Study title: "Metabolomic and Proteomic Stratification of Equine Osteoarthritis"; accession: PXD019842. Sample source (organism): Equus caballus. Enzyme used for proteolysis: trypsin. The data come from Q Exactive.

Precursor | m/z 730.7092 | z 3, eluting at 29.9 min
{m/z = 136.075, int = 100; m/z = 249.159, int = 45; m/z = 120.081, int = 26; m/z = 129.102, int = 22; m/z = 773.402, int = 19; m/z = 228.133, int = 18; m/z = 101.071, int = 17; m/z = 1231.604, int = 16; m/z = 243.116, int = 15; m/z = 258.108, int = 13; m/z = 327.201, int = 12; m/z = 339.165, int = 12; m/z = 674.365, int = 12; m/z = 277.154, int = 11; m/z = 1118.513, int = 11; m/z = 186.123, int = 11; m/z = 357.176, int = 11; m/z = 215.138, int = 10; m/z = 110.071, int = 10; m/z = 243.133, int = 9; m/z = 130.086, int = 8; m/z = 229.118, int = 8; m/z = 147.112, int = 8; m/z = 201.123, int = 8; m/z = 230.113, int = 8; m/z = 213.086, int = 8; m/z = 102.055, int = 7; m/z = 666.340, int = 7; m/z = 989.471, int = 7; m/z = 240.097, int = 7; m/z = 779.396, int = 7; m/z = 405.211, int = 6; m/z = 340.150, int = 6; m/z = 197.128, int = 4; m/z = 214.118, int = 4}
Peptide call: YLQEVINVLETDGHFREK
Probability: 90%
Monoisotopic mass: 2189.1117 Da; Intensity explained: 90%; Bonds covered: 8 of 17; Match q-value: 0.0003; Protein match: Nucleobindin-1 (NUCB1, A0A3Q2KN19); Location: 71-88; Precursor neutral mass: 2189.106 Da
What each peak is: {"Y immonium": 136.08, "a2": 249.16, "F immonium": 120.08, "y1-H2O": 129.10, "y6": 773.40, "int. IN": 228.13, "Q immonium": 101.07, "y10": 1231.60, "int. QE": 258.11, "int. VIN": 327.20, "int. QEV-H2O": 339.17, "b2": 277.15, "y9": 1118.51, "int. NV-CO": 186.12, "int. QEV": 357.18, "int. LE-CO": 215.14, "H immonium": 110.07, "int. LE": 243.13, "y1-NH3": 130.09, "int. EV": 229.12, "y1": 147.11, "int. EV-CO": 201.12, "int. QE-CO": 230.11, "E immonium": 102.06, "y8": 989.47, "int. QE-H2O": 240.10, "y13^2": 779.40, "b3": 405.21, "int. NV": 214.12}